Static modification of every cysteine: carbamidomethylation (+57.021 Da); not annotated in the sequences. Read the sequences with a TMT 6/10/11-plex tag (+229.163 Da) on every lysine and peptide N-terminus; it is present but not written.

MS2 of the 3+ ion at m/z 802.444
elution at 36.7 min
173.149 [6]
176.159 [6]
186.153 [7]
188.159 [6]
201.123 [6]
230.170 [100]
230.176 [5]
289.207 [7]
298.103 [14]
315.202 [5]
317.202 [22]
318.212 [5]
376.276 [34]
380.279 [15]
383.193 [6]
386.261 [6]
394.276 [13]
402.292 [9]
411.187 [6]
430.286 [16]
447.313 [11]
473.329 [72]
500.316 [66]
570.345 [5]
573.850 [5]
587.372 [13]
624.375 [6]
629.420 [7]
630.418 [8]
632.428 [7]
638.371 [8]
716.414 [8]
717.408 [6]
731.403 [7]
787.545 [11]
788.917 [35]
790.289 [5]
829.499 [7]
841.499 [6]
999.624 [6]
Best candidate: SLKPDFEGEDLENPK
Chance of being right: 99%
PTMs: only the fixed ones
Monoisotopic mass: 2404.3094 Da
Share of listed intensity explained: 76%
Cleavages seen: 12 of 14
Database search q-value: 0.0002
Protein: Stonin-2 (Ston2, D4AB66)
Location: 876-890
Protein's organism: Rattus norvegicus
Neutral mass: 2404.310 Da
Order not shown by the fragments: P4-D5, G8-E9
Explained peaks: y(1)+ at 376.276, y(2)+ at 473.329, y(3)+ at 587.372, y(4)+ at 716.414, y(5)+ at 829.499, b(1)+ at 317.202, b(2)+ at 430.286, b(3)+ at 787.545, b(3)++ at 394.276, b(5)+ at 999.624, b(5)++ at 500.316, b(6)++ at 573.850, b(7)++ at 638.371, b(9)++ at 731.403, b(10)++ at 788.917, y(3)-NH3+ at 570.345, a(1)+ at 289.207, a(2)+ at 402.292, int KPDF at 717.408, tag ion at 230.170

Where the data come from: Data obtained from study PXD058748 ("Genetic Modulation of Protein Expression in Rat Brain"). The sample material stems from Rattus norvegicus. The sample: material: whole brain. Digestion was done with trypsin. The fragmentation method was HCD, and the measurements were made on Orbitrap Fusion.